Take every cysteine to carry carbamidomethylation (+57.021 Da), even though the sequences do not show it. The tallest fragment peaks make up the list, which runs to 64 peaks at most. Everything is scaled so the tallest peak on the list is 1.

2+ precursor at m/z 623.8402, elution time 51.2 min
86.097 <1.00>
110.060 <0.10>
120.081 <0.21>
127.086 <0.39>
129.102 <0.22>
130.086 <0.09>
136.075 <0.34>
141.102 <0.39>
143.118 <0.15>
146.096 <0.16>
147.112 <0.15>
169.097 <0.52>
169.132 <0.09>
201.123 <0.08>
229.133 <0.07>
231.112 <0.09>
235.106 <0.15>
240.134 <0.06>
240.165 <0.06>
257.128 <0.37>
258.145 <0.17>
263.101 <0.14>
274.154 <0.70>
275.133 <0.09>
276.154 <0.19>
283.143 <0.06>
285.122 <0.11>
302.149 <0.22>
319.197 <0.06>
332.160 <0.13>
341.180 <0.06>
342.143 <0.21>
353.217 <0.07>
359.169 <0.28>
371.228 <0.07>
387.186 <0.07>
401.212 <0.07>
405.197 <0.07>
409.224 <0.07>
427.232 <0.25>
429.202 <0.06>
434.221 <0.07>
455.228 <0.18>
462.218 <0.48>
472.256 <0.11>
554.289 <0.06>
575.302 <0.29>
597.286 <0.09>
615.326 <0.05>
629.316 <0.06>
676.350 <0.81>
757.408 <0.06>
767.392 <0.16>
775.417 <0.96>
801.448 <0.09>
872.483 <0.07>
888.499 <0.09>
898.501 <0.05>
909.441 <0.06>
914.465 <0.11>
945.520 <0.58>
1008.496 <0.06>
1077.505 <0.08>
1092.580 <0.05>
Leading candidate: [+26.0157]-QFGIVTIGEEK (75%)
Precursor neutral mass: 1245.666 Da
Fragment ions:
imm L/I	86.097
imm F	120.081
a1	127.086
y1-H2O	129.102
y1-NH3	130.086
y1	147.112
internal VT	201.123
y2-H2O	258.145
a2	274.154
y2	276.154
b2-NH3	285.122
b2	302.149
b3-NH3	342.143
b3	359.169
internal GIVT	371.228
y3-H2O	387.186
y3	405.197
b4-NH3	455.228
y4	462.218
b4	472.256
b5-NH3	554.289
y5	575.302
prec-NH3^2	615.326
y6	676.350
y7-H2O	757.408
y7	775.417
y8	888.499
y9	945.520
y10	1092.580

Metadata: The sample material stems from Mus musculus. Proteolysis: trypsin. Which instrument and fragmentation? Q Exactive and HCD.